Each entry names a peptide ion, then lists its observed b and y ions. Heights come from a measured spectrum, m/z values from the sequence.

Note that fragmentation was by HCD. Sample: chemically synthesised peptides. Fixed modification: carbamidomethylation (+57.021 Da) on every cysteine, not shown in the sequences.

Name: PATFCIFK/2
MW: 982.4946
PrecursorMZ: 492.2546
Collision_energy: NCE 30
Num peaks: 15
147.113 27 y1
169.097 50 b2
270.145 13 b3
294.181 28 y2
357.686 3 y5^2
407.265 12 y3
408.210 2 y6^2
417.213 3 b4
567.296 19 y4
577.244 13 b5
690.328 7 b6
714.364 26 y5
815.412 100 y6
837.396 3 b7
886.449 91 y7

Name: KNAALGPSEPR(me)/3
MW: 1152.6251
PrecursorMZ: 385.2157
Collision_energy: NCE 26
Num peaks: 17
143.597 1 y2^2
189.135 12 y1
193.113 2 b4^2
243.145 5 b2
286.187 100 y2
300.161 82 y5^2
314.182 8 b3
328.672 10 y6^2
370.208 3 b8^2
385.219 68 b4
415.230 17 y3
498.303 22 b5
502.262 90 y4
555.325 44 b6
599.315 35 y5
656.336 24 y6
739.410 1 b8

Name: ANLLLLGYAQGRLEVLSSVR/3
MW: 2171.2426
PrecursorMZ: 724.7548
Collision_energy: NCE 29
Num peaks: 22
175.119 6 y1
186.087 33 b2
299.171 40 b3
395.227 7 y7^2
412.255 18 b4
448.251 3 y4
525.340 10 b5
529.819 1 y9^2
558.330 5 y10^2
561.336 2 y5
622.359 6 y11^2
638.424 3 b6
657.878 11 y12^2
660.404 2 y6
739.410 17 y13^2
767.920 100 y14^2
789.446 3 y7
824.462 73 y15^2
881.005 71 y16^2
902.531 4 y8
937.547 32 y17^2
994.089 7 y18^2

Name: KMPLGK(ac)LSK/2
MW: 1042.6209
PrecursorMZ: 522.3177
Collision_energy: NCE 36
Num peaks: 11
147.113 15 y1
234.145 9 y2
260.143 10 b2
347.229 6 y3
392.750 38 y7^2
517.334 5 y4
574.356 38 y5
687.440 23 y6
697.407 3 b6
784.493 100 y7
915.533 15 y8